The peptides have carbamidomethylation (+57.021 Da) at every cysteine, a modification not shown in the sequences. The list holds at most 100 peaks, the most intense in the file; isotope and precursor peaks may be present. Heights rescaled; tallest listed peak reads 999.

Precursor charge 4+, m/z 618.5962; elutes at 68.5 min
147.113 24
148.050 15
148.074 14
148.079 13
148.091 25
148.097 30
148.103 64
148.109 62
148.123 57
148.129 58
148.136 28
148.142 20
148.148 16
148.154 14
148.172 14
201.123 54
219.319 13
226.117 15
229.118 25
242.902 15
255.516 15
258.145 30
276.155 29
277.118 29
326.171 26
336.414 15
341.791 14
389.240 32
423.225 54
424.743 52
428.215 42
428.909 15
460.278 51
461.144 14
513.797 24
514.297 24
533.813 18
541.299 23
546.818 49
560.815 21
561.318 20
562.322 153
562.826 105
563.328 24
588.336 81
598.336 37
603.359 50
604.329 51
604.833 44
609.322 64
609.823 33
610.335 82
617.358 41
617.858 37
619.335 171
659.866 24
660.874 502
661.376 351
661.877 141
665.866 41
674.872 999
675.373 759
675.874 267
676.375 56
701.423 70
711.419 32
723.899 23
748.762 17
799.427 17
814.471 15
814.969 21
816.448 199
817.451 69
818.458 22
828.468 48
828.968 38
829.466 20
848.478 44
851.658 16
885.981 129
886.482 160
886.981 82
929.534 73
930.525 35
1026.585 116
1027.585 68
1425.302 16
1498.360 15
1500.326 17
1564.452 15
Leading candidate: DLPRVEGRPGASLPPLDLQALEK - 99%
Mods: none
Elemental formula: C109H183N31O34
Calculated mass: 2470.3544 Da
Source protein: Pyruvate carboxylase, mitochondrial (PC, P11498)
Residues: 970-992
Species: Homo sapiens
Measured neutral mass: 2470.356 Da
Residues whose order the peaks leave open: D1-L2, R4-L13
Interpreted peaks:
  674.872 b13^2
  675.373 b13^2 13C
  675.874 b13^2 13C2
  816.448 y7
  886.482 b17^2 13C
  562.322 y10^2
  885.981 b17^2
  1026.585 y9
  562.826 y10^2 13C
  886.981 b17^2 13C2
  588.336 y5
  929.534 y8
  701.423 y6
  817.451 y7 13C
  1027.585 y9 13C
  609.322 b12-H2O^2
  676.375 b13^2 13C3
  423.225 internal-PPLD
  201.123 a2
  460.278 y4
  828.468 b16^2
  428.215 internal-DLQA
  665.866 b13-H2O^2
  828.968 b16^2 13C
  609.823 b12-H2O^2 13C
  389.240 y3
  258.145 y2-H2O
  276.155 y2
  326.171 b3
  229.118 b2
  563.328 y10^2 13C2
  513.797 y9^2
  147.113 y1
  514.297 y9^2 13C
  818.458 y7 13C2
  829.466 b16^2 13C2
  799.427 y7-NH3
  226.117 internal-PGA

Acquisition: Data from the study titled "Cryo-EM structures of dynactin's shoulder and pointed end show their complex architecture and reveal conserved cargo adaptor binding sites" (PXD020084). This one is from Homo sapiens. Structural study of the dynactin complex combining cryo-EM with crosslinking mass spectrometry to build models of the shoulder and pointed end. Purified dynactin was crosslinked with BS3, digested, and crosslinked peptides were enriched by strong cation exchange and size exclusion chromatography fractionation before LC-MS/MS; crosslinks support subunit assignment. The sample: run type: fraction series; material: purified dynactin complex from brain; treatment: BS3 crosslinking; dose: 1.5 mM BS3; time: 2 hours crosslinking at 4 °C; extract: strong cation exchange crosslink enrichment; fraction: SCX fractions 18-19. Peptides were generated by digestion with trypsin. Acquired on Orbitrap Fusion Lumos.